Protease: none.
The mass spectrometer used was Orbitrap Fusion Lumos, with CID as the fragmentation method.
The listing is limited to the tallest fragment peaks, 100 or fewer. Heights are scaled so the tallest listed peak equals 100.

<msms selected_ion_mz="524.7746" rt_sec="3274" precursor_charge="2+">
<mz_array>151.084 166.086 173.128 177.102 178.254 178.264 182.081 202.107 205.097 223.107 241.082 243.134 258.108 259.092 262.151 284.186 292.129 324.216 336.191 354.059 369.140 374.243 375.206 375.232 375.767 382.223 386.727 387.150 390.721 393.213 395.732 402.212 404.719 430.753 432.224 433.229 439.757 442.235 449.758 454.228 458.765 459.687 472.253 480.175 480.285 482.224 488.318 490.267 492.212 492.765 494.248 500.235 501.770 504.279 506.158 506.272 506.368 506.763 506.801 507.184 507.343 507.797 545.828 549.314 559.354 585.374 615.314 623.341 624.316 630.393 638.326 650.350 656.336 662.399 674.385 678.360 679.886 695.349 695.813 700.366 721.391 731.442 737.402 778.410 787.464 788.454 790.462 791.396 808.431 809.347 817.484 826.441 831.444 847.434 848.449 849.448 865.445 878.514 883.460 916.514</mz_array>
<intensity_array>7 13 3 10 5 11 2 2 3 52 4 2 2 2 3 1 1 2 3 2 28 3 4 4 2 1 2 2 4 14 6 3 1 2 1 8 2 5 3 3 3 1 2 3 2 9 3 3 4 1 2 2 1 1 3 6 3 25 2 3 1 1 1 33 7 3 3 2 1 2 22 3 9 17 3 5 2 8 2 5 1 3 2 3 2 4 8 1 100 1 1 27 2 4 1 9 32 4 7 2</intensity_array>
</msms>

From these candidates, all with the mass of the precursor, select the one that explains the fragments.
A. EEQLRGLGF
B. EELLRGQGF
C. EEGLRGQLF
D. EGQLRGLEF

Select A (EEQLRGLGF). A count of matched b and y ions gives 15 for A, 8 for B, 6 for C and 3 for D.

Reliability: 0.99
Assigned peaks: {"y1": 166.086, "y2-H2O": 205.097, "y2": 223.107, "b2-H2O": 241.082, "int. EQ": 258.108, "b2": 259.092, "y3": 336.191, "b3-H2O": 369.140, "b3": 387.150, "y4": 393.213, "y7++": 395.732, "b7-H2O++": 404.719, "b8-H2O++": 433.229, "b8++": 442.235, "b4-H2O": 482.224, "b4": 500.235, "y5": 549.314, "b5-H2O": 638.326, "b5": 656.336, "y6": 662.399, "b6-H2O": 695.349, "y7": 790.462, "b7-H2O": 808.431, "b7": 826.441, "b8-H2O": 865.445, "b8": 883.460}